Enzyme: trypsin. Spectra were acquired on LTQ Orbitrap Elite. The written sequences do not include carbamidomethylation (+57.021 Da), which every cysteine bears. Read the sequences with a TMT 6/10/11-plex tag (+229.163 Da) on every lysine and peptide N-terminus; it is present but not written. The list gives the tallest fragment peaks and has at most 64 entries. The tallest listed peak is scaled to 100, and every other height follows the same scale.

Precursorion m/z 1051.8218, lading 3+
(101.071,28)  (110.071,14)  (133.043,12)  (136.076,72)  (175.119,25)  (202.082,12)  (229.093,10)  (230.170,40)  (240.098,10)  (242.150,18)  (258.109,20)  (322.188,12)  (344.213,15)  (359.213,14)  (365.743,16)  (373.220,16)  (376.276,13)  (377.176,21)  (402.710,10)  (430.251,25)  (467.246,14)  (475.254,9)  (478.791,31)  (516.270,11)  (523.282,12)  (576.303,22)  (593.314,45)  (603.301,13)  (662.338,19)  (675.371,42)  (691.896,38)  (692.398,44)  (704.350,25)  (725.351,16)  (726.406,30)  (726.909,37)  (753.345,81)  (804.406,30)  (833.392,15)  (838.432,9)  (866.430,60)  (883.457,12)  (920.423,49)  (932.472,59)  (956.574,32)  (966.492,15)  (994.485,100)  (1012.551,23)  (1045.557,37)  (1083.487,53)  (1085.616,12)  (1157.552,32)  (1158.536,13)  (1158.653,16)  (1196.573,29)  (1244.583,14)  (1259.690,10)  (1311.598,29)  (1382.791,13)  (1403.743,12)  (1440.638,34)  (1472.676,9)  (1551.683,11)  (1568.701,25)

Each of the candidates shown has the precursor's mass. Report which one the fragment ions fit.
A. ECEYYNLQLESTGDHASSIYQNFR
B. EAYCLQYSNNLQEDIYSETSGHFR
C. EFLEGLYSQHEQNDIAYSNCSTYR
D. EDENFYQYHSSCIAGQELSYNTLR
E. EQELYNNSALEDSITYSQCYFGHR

EAYCLQYSNNLQEDIYSETSGHFR, choice B.

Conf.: 99%
Interpreted peaks:
994.49 → b6
753.35 → b4
136.08 → immonium Y
866.43 → b5
1083.49 → y9
920.42 → y8
593.31 → b3
230.17 → tag ion
1440.64 → y12
1157.55 → b7
1196.57 → y10
1311.60 → y11
101.07 → immonium Q
704.35 → y6
175.12 → y1
430.25 → b2
1568.70 → y13
258.11 → int. QE
242.15 → int. LQ
725.35 → a4
833.39 → y7
966.49 → a6
1244.58 → b8
359.21 → b1
110.07 → immonium H
603.30 → y5
133.04 → immonium C(cam)
202.08 → int. SN
322.19 → y2
516.27 → y4
1551.68 → y13-NH3
229.09 → int. NN
240.10 → int. QE-H2O
1472.68 → b10
838.43 → a5